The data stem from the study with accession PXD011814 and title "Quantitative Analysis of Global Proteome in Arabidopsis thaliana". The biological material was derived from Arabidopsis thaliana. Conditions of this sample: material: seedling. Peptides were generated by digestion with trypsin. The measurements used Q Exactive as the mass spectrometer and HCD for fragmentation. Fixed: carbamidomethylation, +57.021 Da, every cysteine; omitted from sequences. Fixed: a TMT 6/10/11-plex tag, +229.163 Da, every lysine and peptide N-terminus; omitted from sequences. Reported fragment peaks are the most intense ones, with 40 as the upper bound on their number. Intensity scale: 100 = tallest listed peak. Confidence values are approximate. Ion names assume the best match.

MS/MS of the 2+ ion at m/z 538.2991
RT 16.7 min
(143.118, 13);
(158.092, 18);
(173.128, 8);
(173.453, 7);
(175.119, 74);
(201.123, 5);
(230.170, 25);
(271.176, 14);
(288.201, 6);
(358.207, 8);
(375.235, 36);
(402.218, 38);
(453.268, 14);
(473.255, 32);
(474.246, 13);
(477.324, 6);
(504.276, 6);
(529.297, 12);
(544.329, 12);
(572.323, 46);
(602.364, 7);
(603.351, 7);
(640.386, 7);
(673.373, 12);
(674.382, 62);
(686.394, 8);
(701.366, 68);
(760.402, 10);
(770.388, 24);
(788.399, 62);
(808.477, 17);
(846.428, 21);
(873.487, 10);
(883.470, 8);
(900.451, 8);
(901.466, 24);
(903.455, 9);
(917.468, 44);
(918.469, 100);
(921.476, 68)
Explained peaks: 175.119 is y1 +R; 288.201 is y2 +L; 375.235 is y3 +S; 504.276 is y4 +E; 603.351 is y5 +V; 674.382 is y6 +A; 402.218 is b2 +GD; 473.255 is b3 +A; 572.323 is b4 +V; 701.366 is b5 +E; 788.399 is b6 +S; 158.092 is y1-NH3; 271.176 is y2-NH3; 358.207 is y3-NH3; 770.388 is b6-H2O; 883.470 is b7-H2O; 544.329 is a4; 673.373 is a5; 760.402 is a6; 529.297 is parent-H2O++; 173.128 is int(SL-CO); 201.123 is int(SL); 230.170 is whole tag
Likeliest peptide: GDAVESLR [very strong, 99%]
Modified residues: only the fixed ones | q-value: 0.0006 | Precursor neutral mass: 1074.584 Da